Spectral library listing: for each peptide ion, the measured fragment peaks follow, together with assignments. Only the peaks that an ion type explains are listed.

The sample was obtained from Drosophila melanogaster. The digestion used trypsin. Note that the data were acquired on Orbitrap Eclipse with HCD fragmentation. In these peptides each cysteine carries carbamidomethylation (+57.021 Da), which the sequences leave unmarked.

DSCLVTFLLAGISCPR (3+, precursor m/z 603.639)
(157.133,78) (int. LA-CO)
(171.112,68) (int. GI)
(173.128,50) (int. VT-CO)
(175.071,63) (a2+)
(175.118,52) (y1+)
(185.128,75) (int. LA)
(199.180,136) (int. LL-CO)
(201.123,96) (int. VT)
(227.175,66) (int. LL)
(233.164,60) (int. FL-CO)
(242.149,74) (int. LAG)
(255.145,124) (y2-NH3+)
(261.160,50) (int. FL)
(272.172,111) (y2+)
(345.086,98) (b3-H2O+)
(363.095,69) (b3+)
(432.201,102) (y3+)
(476.181,96) (b4+)
(519.234,510) (y4+)
(632.318,172) (y5+)
(658.284,61) (b6-H2O+)
(676.296,78) (b6+)
(689.339,999) (y6+)
(760.376,755) (y7+)
(805.355,181) (b7-H2O+)
(823.364,93) (b7+)
(873.457,255) (y8+)
(918.441,87) (b8-H2O+)
(936.447,130) (b8+)
Est. probability: 99%

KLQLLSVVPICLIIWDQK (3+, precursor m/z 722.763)
(183.149,303) (int. PI-CO)
(199.180,76) (int. LL-CO)
(211.144,188) (int. PI)
(227.175,79) (int. LL)
(242.149,101) (int. LQ)
(246.126,116) (int. IC-CO)
(257.161,97) (y2-H2O+)
(258.145,180) (y2-NH3+)
(274.122,87) (int. IC)
(275.171,155) (y2+)
(355.234,84) (int. LQL)
(371.175,205) (int. PIC)
(387.206,181) (int. ICL)
(390.198,165) (y3+)
(415.198,61) (int. IWD)
(484.258,142) (int. PICL)
(500.289,69) (int. ICLI)
(576.277,488) (y4+)
(596.413,179) (b5+)
(597.341,136) (int. PICLI)
(643.352,150) (y10++)
(665.434,104) (b6-H2O+)
(683.444,141) (b6+)
(689.361,536) (y5+)
(710.426,128) (int. PICLII)
(754.519,71) (a7+)
(764.501,175) (b7-H2O+)
(782.512,638) (b7+)
(802.445,505) (y6+)
(863.569,68) (b8-H2O+)
(881.580,999) (b8+)
(915.528,373) (y7+)
(1075.560,485) (y8+)
(1091.714,105) (b10+)
(1188.643,110) (y9+)
(1285.695,418) (y10+)
(1364.831,65) (b12+)
Est. probability: 99%